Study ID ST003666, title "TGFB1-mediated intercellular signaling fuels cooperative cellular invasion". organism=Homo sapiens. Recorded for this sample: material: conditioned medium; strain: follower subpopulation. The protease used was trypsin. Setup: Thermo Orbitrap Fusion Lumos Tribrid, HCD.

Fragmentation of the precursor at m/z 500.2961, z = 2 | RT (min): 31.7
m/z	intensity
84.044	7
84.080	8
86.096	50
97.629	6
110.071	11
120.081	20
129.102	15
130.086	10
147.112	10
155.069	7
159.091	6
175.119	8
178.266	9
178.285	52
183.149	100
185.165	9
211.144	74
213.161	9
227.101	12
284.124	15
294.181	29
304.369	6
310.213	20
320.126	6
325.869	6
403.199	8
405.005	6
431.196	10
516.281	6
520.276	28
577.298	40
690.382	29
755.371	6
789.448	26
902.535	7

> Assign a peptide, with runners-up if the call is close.
PLVLGPEFK (prob. 99%)

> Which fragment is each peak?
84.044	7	imm(E-H2O)
84.080	8	imm(K-NH3)
86.096	50	imm(L/I)
97.629	6	?
110.071	11	?
120.081	20	imm(F)
129.102	15	y1-H2O
130.086	10	y1-NH3
147.112	10	y1
155.069	7	?
159.091	6	?
175.119	8	?
178.266	9	?
178.285	52	?
183.149	100	a2
185.165	9	internal LV-CO
211.144	74	b2
213.161	9	internal LV
227.101	12	internal PE
284.124	15	internal GPE
294.181	29	y2
304.369	6	?
310.213	20	b3
320.126	6	?
325.869	6	?
403.199	8	?
405.005	6	?
431.196	10	?
516.281	6	?
520.276	28	y4
577.298	40	y5
690.382	29	y6
755.371	6	?
789.448	26	y7
902.535	7	y8

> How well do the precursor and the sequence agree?
The error is -2.4 ppm, given a calculated m/z of 500.2973.

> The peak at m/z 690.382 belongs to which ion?
m/z 690.382 is assigned as y6, that is, the last 6 residues (LGPEFK), charge 1+.

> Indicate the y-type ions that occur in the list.
y1, y2, y4, y5, y6, y7 and y8.

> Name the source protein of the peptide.
N-acetylgalactosaminyltransferase 7 (GALNT7, Q86SF2), residues 155 to 163.